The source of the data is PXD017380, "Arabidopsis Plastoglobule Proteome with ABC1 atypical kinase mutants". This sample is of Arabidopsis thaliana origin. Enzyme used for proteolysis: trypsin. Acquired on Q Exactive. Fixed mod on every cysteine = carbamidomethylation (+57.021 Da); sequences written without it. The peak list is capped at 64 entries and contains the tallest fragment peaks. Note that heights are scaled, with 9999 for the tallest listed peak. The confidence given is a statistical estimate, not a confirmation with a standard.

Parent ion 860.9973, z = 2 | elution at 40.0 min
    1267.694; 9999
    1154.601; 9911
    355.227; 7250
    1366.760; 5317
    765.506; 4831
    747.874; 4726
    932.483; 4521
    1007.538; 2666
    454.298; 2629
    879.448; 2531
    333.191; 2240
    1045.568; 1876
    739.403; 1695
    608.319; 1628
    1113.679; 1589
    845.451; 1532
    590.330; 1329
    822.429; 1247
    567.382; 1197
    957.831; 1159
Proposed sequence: LIQVLFKDGVFQWK [99%]
Modifications: none
Molecular formula: C85H129N19O19
Calculated mass: 1719.9712 Da
Error: +5.1 ppm
Cleavages seen: 7 of 13
Observed mass: 1719.980 Da
Fragment ions:
- 1267.69: y10
- 1154.60: y9
- 355.23: b3
- 1366.76: y11
- 1007.54: y8
- 454.30: b4
- 879.45: y7
- 333.19: y2
- 739.40: y12-NH3++
- 608.32: y4
- 1113.68: b10
- 567.38: b5